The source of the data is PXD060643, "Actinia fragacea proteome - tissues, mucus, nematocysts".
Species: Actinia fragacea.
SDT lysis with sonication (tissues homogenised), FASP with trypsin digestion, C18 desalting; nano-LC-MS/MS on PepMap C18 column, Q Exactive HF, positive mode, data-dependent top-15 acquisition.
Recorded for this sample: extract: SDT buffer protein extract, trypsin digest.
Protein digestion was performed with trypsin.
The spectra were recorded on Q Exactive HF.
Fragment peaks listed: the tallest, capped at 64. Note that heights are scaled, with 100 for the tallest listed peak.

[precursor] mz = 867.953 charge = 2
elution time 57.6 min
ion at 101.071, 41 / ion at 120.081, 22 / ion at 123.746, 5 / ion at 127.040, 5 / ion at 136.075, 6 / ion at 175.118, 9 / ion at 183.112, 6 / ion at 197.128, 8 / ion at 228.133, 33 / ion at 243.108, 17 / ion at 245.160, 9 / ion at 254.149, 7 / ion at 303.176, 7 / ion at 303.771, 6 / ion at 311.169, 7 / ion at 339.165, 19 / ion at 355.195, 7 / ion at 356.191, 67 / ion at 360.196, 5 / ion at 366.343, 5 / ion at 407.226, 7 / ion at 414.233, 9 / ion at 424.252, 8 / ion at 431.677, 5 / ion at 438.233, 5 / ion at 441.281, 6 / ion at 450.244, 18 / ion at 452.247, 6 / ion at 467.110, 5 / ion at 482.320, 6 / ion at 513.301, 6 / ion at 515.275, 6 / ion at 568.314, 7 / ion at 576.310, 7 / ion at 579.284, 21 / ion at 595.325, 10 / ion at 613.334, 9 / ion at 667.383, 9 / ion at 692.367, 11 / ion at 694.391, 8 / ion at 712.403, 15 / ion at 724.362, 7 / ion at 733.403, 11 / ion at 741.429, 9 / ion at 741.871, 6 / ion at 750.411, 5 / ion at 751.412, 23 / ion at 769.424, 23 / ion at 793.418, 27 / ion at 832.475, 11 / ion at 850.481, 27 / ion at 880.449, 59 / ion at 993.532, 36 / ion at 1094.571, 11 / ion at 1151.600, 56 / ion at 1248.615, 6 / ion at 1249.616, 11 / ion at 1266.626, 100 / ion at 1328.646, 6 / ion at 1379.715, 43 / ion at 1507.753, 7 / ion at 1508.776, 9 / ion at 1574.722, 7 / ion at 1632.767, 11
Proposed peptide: LNQIDGTLSTIEFQR (99%)
Calculated monoisotopic mass: 1733.8948 Da
Matched intensity: 62%
Source protein: Charged multivesicular body protein 4b-like (LOC116300389, A0A6P8IEC3)
Position in protein: 73-87
Neutral mass: 1733.891 Da
Specificity: one end was not made by the enzyme
Order taken from the database: L1-N2
Assigned peaks:
ion	m/z
Q immonium	101.071
F immonium	120.081
y1	175.118
b2	228.133
int. NQ	243.108
y2	303.176
b3-NH3	339.165
b3	356.191
y3	450.244
b4-NH3	452.247
y4	579.284
y5	692.367
b7-H2O	724.362
y6	793.418
y7	880.449
y8	993.532
y9	1094.571
y10	1151.600
y11-H2O	1248.615
y11	1266.626
y12	1379.715